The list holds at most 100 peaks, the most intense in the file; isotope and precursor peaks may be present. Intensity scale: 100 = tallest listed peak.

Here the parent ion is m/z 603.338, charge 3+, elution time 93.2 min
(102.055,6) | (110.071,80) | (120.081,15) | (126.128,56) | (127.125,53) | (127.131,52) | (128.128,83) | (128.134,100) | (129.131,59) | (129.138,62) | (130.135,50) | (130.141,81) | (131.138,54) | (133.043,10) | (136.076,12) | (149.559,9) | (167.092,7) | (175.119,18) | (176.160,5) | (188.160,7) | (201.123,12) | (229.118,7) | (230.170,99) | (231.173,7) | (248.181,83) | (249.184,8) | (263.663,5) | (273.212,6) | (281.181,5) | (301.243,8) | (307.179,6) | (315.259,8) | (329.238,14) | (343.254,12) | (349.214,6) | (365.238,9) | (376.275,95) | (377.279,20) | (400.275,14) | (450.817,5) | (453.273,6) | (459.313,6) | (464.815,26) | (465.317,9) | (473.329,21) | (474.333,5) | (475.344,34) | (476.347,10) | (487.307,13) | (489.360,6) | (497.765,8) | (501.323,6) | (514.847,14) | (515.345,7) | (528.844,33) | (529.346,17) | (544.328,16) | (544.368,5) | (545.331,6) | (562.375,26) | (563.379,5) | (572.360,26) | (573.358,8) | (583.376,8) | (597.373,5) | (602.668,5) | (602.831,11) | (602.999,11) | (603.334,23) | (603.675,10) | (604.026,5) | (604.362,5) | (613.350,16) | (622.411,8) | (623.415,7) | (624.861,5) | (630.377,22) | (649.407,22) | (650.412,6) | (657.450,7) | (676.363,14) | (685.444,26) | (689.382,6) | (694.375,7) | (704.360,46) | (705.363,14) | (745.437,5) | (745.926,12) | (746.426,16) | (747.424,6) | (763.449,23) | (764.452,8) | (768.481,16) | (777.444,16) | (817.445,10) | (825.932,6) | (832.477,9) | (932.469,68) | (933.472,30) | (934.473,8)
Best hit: [TMT6plex]-VASGC[Carbamidomethyl]LDINSSVK[TMT6plex]
Confidence: very high
Chemical formula: C71[13C]8H136N18[15N]2O25S
Monoisotopic mass: 1806.9915 Da
Intensity explained: 64%
Residues the ladder does not order: none
Ion assignments:
* 376.275 = y1+
* 475.344 = y2+
* 562.375 = y3+
* 649.407 = y4+
* 763.449 = y5+
* 329.238 = b1+
* 400.275 = b2+
* 487.307 = b3+
* 544.328 = b4+
* 704.360 = b5+
* 817.445 = b6+
* 932.469 = b7+
* 544.368 = y3-H2O+
* 745.437 = y5-H2O+
* 746.426 = y5-NH3+
* 301.243 = a1+
* 459.313 = a3+
* 676.363 = a5+
* 603.334 = parent+++
* 133.043 = imm(C(cam))
* 230.170 = intact tag
* 126.128 = tag reporter
* 127.125 = tag reporter
* 127.131 = tag reporter
* 128.128 = tag reporter
* 128.134 = tag reporter
* 129.131 = tag reporter
* 129.138 = tag reporter
* 130.135 = tag reporter
* 130.141 = tag reporter
* 131.138 = tag reporter
* 231.173 = intact tag M+1
* 377.279 = y1+ M+1
* 476.347 = y2+ M+1
* 545.331 = b4+ M+1
* 563.379 = y3+ M+1
* 650.412 = y4+ M+1
* 705.363 = b5+ M+1
* 747.424 = y5-NH3+ M+1
* 764.452 = y5+ M+1
* 933.472 = b7+ M+1
* 934.473 = b7+ M+2

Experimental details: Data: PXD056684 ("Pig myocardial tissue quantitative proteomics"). The biological material was derived from Sus scrofa domesticus. Experimental condition: strain: Large White; material: myocardial tissue. The protease used was trypsin. How were the spectra acquired? On Orbitrap Fusion, using HCD.